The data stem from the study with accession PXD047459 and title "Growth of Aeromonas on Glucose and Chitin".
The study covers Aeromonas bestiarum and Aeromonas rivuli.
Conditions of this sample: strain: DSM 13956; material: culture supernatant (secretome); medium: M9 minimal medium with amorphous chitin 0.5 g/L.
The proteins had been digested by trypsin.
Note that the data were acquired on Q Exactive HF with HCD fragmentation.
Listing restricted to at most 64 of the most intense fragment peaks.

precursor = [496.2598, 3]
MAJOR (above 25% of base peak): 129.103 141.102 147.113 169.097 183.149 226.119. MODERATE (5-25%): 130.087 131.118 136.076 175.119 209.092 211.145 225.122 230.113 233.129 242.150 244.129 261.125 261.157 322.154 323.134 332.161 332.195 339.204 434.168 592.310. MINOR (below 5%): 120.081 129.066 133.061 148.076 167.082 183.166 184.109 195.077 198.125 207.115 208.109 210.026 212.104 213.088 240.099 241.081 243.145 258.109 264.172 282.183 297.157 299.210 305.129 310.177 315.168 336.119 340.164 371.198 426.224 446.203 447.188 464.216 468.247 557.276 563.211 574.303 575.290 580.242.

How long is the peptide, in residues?
Number of residues: 13.

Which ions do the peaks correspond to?
y1-H2O (129.103), a2 (141.102), y1 (147.113), b2 (169.097), y5 (592.310), immonium Y (136.076), y1-NH3 (130.087), y2 (261.157), y3 (332.195), int PLQ (339.204), int PYA (332.161), y2-NH3 (244.129), y2-H2O (243.145), int PYAN (446.203), y5-NH3 (575.290), b3 (282.183), int PLQE (468.247), b3-H2O (264.172), y3-NH3 (315.168)

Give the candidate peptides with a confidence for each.
APLQENNKPYANK
Estimated probability: 0.99
Alternatives: none in contention